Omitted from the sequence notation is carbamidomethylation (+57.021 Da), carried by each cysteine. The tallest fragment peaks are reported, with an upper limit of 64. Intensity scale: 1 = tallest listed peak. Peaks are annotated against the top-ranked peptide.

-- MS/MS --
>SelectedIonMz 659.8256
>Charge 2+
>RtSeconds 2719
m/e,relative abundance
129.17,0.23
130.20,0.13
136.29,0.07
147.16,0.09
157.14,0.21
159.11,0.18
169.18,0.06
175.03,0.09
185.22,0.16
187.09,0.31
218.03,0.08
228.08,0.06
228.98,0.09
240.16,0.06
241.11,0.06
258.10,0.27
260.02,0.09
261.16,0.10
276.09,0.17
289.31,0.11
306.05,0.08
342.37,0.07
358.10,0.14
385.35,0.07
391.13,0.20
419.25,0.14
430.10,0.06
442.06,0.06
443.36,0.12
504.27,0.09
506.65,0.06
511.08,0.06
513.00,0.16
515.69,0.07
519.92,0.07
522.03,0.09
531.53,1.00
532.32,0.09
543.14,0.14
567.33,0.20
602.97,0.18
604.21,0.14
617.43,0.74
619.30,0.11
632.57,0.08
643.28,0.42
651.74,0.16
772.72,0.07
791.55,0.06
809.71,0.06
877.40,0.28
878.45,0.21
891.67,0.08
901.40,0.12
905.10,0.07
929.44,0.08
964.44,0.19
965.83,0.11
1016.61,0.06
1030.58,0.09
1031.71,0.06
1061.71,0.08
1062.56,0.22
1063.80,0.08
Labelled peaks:
| m/z | ion |
|---|---|
| 531.53 | y10²⁺ |
| 187.09 | b2 |
| 877.40 | y8 |
| 258.10 | b3 |
| 157.14 | y1-H2O |
| 964.44 | y9 |
| 159.11 | a2 |
| 419.25 | y3 |
| 619.30 | y5 |
| 175.03 | y1 |
| 532.32 | y4 |
| 306.05 | y2 |
| 169.18 | b2-H2O |
| 511.08 | b6-H2O |
| 442.06 | b5 |
| 241.11 | b3-NH3 |
| 240.16 | b3-H2O |
Candidate sequences: {"DAAPSSGNSILMR": "very high, 99%"}
Error: +1.5 ppm | Cleavages seen: 9 of 12 | Order not fixed by the main ion series: D1-A2, S6-N8

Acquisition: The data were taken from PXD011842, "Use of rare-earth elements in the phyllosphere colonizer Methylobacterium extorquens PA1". Sample origin: Methylorubrum extorquens PA1. Recorded for this sample: strain: PA1; material: bacterial cells. Peptides were produced with trypsin as the protease. How were the spectra acquired? On Orbitrap Fusion, using HCD. Expect fragment mass errors of up to 0.5 m/z.